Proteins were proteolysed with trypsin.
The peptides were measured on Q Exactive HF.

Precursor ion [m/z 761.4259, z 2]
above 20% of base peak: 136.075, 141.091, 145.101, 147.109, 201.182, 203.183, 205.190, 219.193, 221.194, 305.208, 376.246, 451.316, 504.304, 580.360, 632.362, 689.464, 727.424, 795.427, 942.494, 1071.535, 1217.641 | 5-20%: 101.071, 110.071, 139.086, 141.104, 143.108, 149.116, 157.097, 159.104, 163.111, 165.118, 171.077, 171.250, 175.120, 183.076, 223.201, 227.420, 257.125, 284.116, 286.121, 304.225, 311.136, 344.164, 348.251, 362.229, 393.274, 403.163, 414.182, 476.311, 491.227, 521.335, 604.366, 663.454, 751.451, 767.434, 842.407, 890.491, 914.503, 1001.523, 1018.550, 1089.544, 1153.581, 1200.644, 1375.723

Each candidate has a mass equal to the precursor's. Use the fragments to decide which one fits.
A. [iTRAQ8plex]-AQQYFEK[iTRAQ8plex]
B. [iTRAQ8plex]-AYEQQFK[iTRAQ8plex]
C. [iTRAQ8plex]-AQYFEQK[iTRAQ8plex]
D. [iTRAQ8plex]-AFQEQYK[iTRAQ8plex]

A.

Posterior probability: 99%
Fragment assignments:
  101.071 Q immonium
  136.075 Y immonium
  348.251 a1+
  376.246 b1+
  451.316 y1+
  476.311 a2+
  504.304 b2+
  580.360 y2+
  604.366 a3+
  632.362 b3+
  727.424 y3+
  767.434 a4+
  795.427 b4+
  890.491 y4+
  914.503 a5+
  942.494 b5+
  1001.523 y5-NH3+
  1018.550 y5+
  1071.535 b6+